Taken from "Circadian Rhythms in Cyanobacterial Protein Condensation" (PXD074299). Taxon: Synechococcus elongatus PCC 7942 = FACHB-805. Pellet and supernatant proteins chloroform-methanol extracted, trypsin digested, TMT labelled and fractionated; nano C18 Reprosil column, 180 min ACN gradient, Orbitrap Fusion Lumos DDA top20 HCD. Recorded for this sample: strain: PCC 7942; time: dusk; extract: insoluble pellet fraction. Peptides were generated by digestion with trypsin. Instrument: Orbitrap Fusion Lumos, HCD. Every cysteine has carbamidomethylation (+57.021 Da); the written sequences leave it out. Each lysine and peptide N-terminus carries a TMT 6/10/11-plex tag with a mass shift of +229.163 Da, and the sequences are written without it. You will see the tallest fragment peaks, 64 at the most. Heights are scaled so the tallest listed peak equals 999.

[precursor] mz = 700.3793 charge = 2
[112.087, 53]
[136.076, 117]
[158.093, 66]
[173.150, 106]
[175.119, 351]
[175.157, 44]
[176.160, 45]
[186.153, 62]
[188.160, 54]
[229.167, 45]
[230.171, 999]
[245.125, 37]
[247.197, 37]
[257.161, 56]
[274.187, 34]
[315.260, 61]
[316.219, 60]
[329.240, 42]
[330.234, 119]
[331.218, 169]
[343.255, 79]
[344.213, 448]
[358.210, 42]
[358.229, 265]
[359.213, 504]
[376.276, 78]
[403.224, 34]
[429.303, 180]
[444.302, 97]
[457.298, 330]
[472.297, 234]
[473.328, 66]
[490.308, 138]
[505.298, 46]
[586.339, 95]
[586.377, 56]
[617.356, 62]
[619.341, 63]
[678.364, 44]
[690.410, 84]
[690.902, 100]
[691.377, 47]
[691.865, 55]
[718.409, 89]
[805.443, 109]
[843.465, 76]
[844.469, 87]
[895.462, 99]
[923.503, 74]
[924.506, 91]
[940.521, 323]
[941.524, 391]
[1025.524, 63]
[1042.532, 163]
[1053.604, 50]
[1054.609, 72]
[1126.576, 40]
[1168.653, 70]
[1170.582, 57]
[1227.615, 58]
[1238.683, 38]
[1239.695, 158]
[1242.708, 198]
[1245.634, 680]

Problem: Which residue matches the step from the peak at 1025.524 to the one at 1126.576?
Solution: The distance between the peaks is 101.052, which fits the residue mass of threonine (T), 101.048.

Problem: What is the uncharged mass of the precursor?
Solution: Neutral mass = 2 × (m/z − 1.00728) = 1398.744 Da.

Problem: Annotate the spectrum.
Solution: 112.087 is R-NH3 immonium | 136.076 is Y immonium | 158.093 is y1-NH3 | 175.119 is y1 | 230.171 is whole tag | 257.161 is y2-NH3 | 274.187 is y2 | 330.234 is a1 | 358.210 is y3-NH3 | 358.229 is b1 | 505.298 is b2 | 619.341 is b4 | 690.410 is a5 | 691.377 is parent-H2O++ | 691.865 is parent-NH3++ | 718.409 is b5 | 805.443 is b6 | 895.462 is y9 | 1025.524 is b8 | 1042.532 is y10 | 1126.576 is b9

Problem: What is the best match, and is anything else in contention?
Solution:
1) QFGGVSYGTVR: confident, 99%